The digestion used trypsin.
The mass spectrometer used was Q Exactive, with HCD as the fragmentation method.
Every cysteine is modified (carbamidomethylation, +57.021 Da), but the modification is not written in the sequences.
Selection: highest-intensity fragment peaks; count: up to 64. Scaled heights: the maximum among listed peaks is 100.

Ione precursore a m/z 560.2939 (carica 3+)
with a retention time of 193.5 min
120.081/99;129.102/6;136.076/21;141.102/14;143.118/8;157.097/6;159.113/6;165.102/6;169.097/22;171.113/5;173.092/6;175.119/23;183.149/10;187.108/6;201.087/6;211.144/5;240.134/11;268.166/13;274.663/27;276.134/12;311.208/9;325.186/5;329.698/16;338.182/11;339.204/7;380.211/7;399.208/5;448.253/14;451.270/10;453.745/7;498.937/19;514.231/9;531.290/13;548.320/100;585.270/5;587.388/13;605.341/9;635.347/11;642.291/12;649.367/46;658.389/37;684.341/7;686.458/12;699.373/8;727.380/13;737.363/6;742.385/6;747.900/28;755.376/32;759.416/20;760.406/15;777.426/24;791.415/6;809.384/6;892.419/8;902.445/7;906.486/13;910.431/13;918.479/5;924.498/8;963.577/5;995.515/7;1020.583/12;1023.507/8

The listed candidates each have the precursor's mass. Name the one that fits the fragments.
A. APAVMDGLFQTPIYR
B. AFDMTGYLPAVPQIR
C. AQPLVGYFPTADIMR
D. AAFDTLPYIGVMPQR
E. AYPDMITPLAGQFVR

Option A: APAVMDGLFQTPIYR.

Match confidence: 0.99
Assigned peaks: 548.320: y4, 120.081: imm F, 649.367: y5, 755.376: b8, 274.663: y4^2+, 777.426: y6, 175.119: y1, 169.097: b2, 136.076: imm Y, 759.416: y6-H2O, 760.406: y6-NH3, 141.102: a2, 906.486: y7-H2O, 268.166: internal PAV, 727.380: a8, 531.290: y4-NH3, 642.291: b7, 276.134: internal FQ, 240.134: b3, 338.182: y2, 183.149: internal PI-CO, 451.270: y3, 514.231: internal PAVMD, 311.208: a4, 924.498: y7, 143.118: internal AV-CO, 339.204: b4, 902.445: b9, 380.211: y6-H2O^2+, 453.745: y7-H2O^2+, 737.363: b8-H2O, 399.208: internal PAVM, 211.144: internal PI, 171.113: internal AV, 585.270: b6, 325.186: y5^2+